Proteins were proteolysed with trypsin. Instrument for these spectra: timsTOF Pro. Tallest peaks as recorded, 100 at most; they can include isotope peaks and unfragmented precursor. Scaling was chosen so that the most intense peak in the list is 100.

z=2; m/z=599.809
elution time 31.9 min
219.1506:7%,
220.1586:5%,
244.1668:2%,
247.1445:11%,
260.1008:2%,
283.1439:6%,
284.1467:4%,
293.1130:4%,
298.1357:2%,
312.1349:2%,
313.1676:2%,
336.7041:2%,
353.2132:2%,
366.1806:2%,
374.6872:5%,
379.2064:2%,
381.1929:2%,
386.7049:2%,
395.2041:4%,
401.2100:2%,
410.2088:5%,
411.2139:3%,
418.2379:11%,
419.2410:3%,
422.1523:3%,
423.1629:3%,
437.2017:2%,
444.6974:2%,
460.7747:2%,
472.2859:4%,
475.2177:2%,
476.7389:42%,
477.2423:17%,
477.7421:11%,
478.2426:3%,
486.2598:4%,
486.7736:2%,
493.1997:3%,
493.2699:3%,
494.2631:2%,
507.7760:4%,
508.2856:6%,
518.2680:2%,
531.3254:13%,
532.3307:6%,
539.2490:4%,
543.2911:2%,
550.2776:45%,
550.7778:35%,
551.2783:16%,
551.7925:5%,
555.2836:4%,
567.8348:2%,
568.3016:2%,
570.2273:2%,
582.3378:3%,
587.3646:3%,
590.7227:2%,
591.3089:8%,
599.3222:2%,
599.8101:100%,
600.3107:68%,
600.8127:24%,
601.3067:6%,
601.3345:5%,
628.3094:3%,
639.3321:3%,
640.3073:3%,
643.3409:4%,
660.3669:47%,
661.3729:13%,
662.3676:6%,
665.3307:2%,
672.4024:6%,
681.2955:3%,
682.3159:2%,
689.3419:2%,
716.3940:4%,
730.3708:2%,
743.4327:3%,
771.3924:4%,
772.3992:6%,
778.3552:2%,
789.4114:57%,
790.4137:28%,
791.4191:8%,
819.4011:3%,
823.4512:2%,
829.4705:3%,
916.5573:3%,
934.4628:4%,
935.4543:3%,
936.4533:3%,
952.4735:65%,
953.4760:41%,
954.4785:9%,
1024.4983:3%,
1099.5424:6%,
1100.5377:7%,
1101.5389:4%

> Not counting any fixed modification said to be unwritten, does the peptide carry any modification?
The answer is no.

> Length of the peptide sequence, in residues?
It has 9 residues.

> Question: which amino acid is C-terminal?
The residue is arginine (R).

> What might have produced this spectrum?
VFYEELKDR (99%)

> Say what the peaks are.
  219.1506 a2
  247.1445 b2
  293.1130 internal-YE
  395.2041 y6 2+
  401.2100 y3-NH3
  410.2088 b3
  411.2139 b3 M+1
  418.2379 y3
  419.2410 y3 M+1
  422.1523 internal-YEE
  476.7389 y7 2+
  477.2423 y7 2+ M+1
  477.7421 y7 2+ M+2
  478.2426 y7 2+ M+3
  531.3254 y4
  532.3307 y4 M+1
  539.2490 b4
  550.2776 y8 2+
  550.7778 y8 2+ M+1
  551.2783 y8 2+ M+2
  599.8101 p 2+
  600.3107 p 2+ M+1
  600.8127 p 2+ M+2
  643.3409 y5-NH3
  660.3669 y5
  661.3729 y5 M+1
  771.3924 y6-H2O
  789.4114 y6
  790.4137 y6 M+1
  791.4191 y6 M+2
  934.4628 y7-H2O
  935.4543 y7-NH3
  936.4533 y7-NH3 M+1
  952.4735 y7
  953.4760 y7 M+1
  954.4785 y7 M+2
  1024.4983 b8
  1099.5424 y8
  1100.5377 y8 M+1
  1101.5389 y8 M+2

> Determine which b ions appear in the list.
b2, b3, b4 and b8.

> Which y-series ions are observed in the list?
y3, y4, y5, y6, y7 and y8.